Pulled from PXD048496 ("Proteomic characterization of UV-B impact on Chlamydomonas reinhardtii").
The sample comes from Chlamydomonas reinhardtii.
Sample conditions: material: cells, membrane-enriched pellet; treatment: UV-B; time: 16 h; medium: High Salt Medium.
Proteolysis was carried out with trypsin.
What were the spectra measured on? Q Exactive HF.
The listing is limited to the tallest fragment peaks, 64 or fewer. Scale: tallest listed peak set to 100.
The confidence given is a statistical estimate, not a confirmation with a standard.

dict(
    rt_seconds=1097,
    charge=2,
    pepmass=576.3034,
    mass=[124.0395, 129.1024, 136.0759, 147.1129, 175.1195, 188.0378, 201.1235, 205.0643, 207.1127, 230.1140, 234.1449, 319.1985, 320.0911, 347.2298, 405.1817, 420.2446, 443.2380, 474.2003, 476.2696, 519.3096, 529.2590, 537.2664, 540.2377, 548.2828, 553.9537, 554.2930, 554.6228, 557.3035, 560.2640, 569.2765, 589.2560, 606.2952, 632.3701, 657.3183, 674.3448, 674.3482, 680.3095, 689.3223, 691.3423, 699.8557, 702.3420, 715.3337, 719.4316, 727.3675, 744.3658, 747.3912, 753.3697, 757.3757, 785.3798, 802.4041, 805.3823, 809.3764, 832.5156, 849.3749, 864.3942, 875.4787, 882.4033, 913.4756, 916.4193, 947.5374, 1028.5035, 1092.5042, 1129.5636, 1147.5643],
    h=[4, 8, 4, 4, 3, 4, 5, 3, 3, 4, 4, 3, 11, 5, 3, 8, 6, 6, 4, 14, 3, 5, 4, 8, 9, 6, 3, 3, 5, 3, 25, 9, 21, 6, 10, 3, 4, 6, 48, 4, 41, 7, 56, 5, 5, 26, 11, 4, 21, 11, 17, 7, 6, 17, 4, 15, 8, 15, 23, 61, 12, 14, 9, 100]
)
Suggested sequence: GM(+15.99)DISIVTTAK
Conf.: confident
Modifications: oxidation on M2
Theoretical neutral mass: 1150.5904 Da
Protein: Large ribosomal subunit protein uL5c (rpl5, Q8HTL1)
Protein's organism: Chlamydomonas reinhardtii
Residues the ladder does not order: G1-M2, S5-I6, T9-A10
Explained peaks:
m/z 129.1024: y1-H2O
m/z 147.1129: y1
m/z 201.1235: y2-NH3
m/z 205.0643: b2
m/z 319.1985: y3
m/z 320.0911: b3
m/z 420.2446: y4
m/z 519.3096: y5
m/z 719.4316: y7
m/z 832.5156: y8
m/z 947.5374: y9